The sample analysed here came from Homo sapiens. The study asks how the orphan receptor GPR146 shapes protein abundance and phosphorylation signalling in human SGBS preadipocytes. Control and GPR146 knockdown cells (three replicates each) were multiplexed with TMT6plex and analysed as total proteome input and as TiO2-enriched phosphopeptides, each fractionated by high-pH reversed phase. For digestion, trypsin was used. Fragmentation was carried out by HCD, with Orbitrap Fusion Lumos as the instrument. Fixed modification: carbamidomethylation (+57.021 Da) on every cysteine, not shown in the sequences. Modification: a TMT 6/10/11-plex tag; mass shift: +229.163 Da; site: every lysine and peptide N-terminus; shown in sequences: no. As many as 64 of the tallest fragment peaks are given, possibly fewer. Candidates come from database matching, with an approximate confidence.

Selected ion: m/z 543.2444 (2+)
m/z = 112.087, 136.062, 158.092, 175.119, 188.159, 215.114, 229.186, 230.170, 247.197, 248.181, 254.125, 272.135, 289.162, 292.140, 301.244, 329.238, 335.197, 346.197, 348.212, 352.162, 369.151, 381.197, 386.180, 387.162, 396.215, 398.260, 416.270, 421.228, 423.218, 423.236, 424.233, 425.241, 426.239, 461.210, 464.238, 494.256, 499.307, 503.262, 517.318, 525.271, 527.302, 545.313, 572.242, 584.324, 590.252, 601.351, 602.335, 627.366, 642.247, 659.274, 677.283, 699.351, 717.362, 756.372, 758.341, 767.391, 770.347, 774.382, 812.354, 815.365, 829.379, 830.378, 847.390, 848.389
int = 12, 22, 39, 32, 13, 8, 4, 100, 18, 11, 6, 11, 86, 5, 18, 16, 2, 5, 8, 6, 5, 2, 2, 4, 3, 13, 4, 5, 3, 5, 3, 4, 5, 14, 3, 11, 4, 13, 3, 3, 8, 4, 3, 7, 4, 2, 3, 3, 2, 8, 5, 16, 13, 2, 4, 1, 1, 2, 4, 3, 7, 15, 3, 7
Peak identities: 175.12 (y1+ +R), 289.16 (y3+ +GG), 461.21 (y5+ +GD), 590.25 (y6+ +E), 329.24 (b1+ +V), 158.09 (y1-NH3+), 215.11 (y2-NH3+), 272.14 (y3-NH3+), 386.18 (y4-H2O+), 387.16 (y4-NH3+), 572.24 (y6-H2O+), 659.27 (y7-H3PO4+), 398.26 (b2-H3PO4+), 527.30 (b3-H3PO4+), 584.32 (b4-H3PO4+), 699.35 (b5-H3PO4+), 756.37 (b6-H3PO4+), 301.24 (a1+), 494.26 (prec-H3PO4++), 112.09 (imm. R-NH3), 230.17 (tag ion)
Peptide candidates:
* VS[+79.9663]EGDGGR (confidence 0.99)
Calculated mass: 1084.4753 Da; Mass error: -1.0 ppm; Bond coverage: 5 of 7; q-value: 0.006; Taxon: Homo sapiens; Precursor neutral mass: 1084.474 Da; Residues whose order the peaks leave open: G4-D5